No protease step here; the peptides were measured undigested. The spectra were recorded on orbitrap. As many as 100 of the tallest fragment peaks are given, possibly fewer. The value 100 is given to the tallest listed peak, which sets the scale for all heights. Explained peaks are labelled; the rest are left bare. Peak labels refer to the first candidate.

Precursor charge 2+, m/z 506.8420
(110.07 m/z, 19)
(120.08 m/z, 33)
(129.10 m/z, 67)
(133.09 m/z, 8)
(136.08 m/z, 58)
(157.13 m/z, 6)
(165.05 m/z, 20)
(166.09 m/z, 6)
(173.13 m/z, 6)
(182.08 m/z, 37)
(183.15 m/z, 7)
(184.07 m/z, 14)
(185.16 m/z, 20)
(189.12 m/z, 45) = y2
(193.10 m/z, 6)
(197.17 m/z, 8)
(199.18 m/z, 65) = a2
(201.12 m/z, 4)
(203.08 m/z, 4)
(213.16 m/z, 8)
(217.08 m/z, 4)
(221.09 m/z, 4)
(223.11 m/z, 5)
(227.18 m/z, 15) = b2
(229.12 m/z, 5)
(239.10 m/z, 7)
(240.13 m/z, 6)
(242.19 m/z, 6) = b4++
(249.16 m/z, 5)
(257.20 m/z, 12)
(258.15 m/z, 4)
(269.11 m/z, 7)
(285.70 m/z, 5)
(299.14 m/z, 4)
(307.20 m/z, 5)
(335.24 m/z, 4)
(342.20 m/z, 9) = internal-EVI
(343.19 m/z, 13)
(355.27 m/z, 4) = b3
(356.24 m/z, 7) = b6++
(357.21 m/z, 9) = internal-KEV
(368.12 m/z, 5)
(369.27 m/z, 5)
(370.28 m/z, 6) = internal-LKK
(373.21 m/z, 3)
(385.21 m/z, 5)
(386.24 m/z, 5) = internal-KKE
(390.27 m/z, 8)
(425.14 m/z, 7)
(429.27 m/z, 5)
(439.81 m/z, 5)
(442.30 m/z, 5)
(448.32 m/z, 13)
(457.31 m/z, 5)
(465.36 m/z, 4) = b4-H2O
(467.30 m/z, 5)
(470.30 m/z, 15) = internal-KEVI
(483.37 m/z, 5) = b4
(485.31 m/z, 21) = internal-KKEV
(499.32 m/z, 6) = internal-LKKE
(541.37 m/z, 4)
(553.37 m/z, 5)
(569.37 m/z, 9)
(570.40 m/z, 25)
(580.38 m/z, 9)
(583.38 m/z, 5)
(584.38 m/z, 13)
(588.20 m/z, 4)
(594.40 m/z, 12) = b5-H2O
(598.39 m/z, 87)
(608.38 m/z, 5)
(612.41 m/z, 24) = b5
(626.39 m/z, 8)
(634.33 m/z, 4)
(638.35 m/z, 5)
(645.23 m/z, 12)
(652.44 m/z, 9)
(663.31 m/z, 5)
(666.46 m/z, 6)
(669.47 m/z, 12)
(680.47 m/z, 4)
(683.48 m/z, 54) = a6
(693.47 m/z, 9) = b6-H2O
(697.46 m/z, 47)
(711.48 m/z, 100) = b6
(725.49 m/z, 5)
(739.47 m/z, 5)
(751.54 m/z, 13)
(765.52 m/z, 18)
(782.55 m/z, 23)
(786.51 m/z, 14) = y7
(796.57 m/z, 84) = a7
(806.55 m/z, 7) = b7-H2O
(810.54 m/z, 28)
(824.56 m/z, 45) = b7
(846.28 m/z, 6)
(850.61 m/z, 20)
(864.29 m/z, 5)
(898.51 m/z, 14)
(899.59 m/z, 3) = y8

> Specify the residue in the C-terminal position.
Alanine (A)

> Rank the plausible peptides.
ILKKEVIVA
Assignment confidence: 0.99